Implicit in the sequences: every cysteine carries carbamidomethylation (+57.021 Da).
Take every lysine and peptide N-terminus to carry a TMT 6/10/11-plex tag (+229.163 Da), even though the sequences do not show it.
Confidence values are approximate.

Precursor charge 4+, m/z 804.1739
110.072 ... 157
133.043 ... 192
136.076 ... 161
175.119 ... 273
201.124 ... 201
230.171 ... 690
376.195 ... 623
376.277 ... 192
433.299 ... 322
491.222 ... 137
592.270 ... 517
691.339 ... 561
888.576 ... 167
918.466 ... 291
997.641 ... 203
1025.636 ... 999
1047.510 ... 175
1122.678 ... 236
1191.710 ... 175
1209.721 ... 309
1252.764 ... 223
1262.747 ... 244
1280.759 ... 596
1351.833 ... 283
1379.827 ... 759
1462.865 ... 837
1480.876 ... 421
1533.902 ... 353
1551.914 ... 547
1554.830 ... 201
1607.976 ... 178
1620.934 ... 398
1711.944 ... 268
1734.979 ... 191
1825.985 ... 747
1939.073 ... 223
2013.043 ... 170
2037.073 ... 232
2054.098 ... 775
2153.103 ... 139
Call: VAMKHPSAVTACNLDLENLVTDSNR, probability 99%
Error: -0.7 ppm | Explained intensity: 85% | Backbone bonds with an ion: 18 of 24 | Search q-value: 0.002 | Measured neutral mass: 3212.666 Da | Residues the ladder does not order: V1-K4, P6-S7, N18-L19, S23-N24
Ions assigned: y(1) +R at 175.12 | y(3) +SN at 376.20 | y(4) +D at 491.22 | y(5) +T at 592.27 | y(6) +V at 691.34 | y(8) +NL at 918.47 | y(9) +E at 1047.51 | b(4) at 888.58 | b(5) +H at 1025.64 | b(7) +PS at 1209.72 | b(8) +A at 1280.76 | b(9) +V at 1379.83 | b(10) +T at 1480.88 | b(11) +A at 1551.91 | b(12) +C at 1711.94 | b(13) +N at 1825.99 | b(14) +L at 1939.07 | b(15) +D at 2054.10 | b(7)-18 at 1191.71 | b(8)-18 at 1262.75 | b(10)-18 at 1462.87 | b(11)-18 at 1533.90 | b(15)-17 at 2037.07 | a(5) at 997.64 | a(8) at 1252.76 | a(9) at 1351.83 | internal VT at 201.12 | H immonium at 110.07 | C(cam) immonium at 133.04 | whole tag at 230.17

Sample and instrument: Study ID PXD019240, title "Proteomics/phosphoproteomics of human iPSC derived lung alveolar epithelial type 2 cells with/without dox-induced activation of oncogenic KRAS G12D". The sample was obtained from Homo sapiens. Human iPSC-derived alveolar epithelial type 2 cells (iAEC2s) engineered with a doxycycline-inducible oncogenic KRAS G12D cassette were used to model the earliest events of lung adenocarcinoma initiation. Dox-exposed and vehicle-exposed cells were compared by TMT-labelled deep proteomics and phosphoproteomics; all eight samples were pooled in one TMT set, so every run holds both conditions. Recorded for this sample: strain: iPSC line with NKX2-1 GFP and SFTPC tdTomato reporters; material: iPSC-derived alveolar epithelial type 2 cells; genotype: doxycycline-inducible KRAS G12D in AAVS1; extract: whole proteome; tmt mix: doxycycline vs vehicle. The digesting enzyme was trypsin. Instrument of acquisition: Q Exactive HF-X. Charge deconvolution was applied to those fragments whose charge was readable.